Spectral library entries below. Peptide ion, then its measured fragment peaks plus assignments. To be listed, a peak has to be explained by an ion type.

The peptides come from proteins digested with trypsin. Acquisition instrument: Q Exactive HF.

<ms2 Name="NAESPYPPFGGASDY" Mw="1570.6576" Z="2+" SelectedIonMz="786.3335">
<mz_values>136.076 910.392 186.087 120.081 182.081 315.129 158.092 342.179 348.156 297.106 402.162 273.121</mz_values>
<intensity_values>100.0 90.2 74.3 69.8 51.7 37.5 34.5 24.5 23.3 20.6 19.6 16.8</intensity_values>
<ion>"immonium Y" "y9" "b2" "immonium F" "y1" "b3" "a2" "internal-PPF" "internal-SPY" "y2" "b4" "internal-GGAS"</ion>
</ms2>
Estimated probability: 99%